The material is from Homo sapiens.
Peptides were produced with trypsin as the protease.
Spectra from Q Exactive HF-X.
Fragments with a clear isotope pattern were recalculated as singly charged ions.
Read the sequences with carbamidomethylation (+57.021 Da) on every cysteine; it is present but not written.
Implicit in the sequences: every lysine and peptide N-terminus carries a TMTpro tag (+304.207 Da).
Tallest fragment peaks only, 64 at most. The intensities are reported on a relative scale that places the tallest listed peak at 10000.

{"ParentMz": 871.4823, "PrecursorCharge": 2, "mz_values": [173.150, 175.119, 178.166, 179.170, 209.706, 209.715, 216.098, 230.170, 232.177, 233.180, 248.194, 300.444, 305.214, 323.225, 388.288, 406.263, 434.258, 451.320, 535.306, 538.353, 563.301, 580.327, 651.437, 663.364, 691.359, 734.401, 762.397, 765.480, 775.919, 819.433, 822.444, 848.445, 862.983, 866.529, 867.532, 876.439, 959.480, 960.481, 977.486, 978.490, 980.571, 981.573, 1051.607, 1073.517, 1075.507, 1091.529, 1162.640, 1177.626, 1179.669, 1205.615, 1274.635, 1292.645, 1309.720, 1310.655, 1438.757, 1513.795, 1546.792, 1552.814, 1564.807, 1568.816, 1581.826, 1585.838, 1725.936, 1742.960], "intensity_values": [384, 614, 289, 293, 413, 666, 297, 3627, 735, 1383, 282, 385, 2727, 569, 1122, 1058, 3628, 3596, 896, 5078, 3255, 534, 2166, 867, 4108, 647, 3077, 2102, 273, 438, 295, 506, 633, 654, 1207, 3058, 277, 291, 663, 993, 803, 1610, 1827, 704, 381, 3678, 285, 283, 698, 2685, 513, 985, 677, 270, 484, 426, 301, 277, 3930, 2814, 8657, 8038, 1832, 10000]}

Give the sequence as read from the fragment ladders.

From precursor m/z 871.4823 and charge 2+, the neutral mass comes to 1740.950 Da.

Reading from the C-terminal end, the y series starts at water plus a proton (19.018):
y1 451.320: +432.302 = K(+304.21)
y2 538.353: +87.033 = S
y3 651.437: +113.084 = L/I
y4 765.480: +114.043 = N
y5 866.529: +101.049 = T
y6 980.571: +114.042 = N
y7 1051.607: +71.036 = A
y8 1179.669: +128.062 = Q
Subtract the last y ion from the whole peptide (MH+): 562.29 = tentatively E + E, after taking off the terminal +304.21

b series, read from the N-terminus, beginning at a proton (1.007):
b1 434.258: +433.251 = E with the terminal +304.21
b2 563.301: +129.043 = E
b3 691.359: +128.058 = Q
b4 762.397: +71.038 = A
b5 876.439: +114.042 = N
b6 977.486: +101.047 = T
b7 1091.529: +114.043 = N
Subtracting water and the last b ion from MH+: 632.42 = a gap, left open

The sequence assigned to this spectrum is EEQANTNLSK, and its computed mass is 1740.950 Da. The masses do not tell L from I, so that choice is not read from the ladders.

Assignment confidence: 99%
Assigned peaks: 451.320 (y1), 538.353 (y2), 651.437 (y3), 765.480 (y4), 866.529 (y5), 980.571 (y6), 1051.607 (y7), 1179.669 (y8), 434.258 (b1), 563.301 (b2), 691.359 (b3), 762.397 (b4), 876.439 (b5), 977.486 (b6), 1091.529 (b7), 1162.640 (y8-NH3), 959.480 (b6-H2O), 1073.517 (b7-H2O), 406.263 (a1), 535.306 (a2), 663.364 (a3), 734.401 (a4), 848.445 (a5), 216.098 (int. NT), 305.214 (intact tag), 960.481 (b6-H2O isotope)